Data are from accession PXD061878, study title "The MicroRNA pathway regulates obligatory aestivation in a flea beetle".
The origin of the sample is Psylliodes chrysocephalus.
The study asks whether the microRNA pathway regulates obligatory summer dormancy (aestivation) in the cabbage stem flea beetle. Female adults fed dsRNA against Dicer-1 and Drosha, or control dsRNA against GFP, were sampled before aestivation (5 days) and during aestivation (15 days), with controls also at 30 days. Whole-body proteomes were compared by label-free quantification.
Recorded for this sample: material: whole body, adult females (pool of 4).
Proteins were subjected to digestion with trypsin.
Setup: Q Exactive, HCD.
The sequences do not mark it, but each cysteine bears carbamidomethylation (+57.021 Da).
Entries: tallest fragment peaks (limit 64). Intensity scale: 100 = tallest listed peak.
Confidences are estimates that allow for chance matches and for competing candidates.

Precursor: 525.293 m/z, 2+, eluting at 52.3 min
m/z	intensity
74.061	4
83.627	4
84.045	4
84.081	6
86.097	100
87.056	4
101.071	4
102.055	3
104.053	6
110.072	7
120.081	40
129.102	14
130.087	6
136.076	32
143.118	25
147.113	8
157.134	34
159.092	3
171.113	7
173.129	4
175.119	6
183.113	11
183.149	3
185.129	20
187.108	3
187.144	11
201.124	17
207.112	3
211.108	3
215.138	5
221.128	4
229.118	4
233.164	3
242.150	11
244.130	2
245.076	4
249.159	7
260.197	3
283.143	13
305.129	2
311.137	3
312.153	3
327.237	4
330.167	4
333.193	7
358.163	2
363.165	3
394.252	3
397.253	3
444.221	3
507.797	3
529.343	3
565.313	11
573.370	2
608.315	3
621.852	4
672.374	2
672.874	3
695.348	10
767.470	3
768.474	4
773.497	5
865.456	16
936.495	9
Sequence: LAGLSFQWK
Match confidence: almost certain
Other possibilities: none found
PTMs: none
Theoretical neutral mass: 1048.5706 Da
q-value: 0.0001
Protein: Protein yellow (PSYICH_LOCUS2014, A0A9P0G5F6)
Precursor neutral mass: 1048.571 Da
Residues whose order the peaks leave open: F6-Q7
Annotated peaks:
86.097 → immonium L/I
120.081 → immonium F
157.134 → a2
143.118 → internal-GL-CO
185.129 → b2
201.124 → internal-LS
865.456 → y7
129.102 → y1-H2O
242.150 → b3
183.113 → internal-LS-H2O
695.348 → y5
936.495 → y8
147.113 → y1
333.193 → y2
171.113 → internal-GL
84.081 → immonium K-NH3
130.087 → y1-NH3
84.045 → immonium Q-NH3
173.129 → internal-LS-CO
101.071 → immonium Q
608.315 → y4
363.165 → internal-SFQ
159.092 → immonium W
444.221 → y3-NH3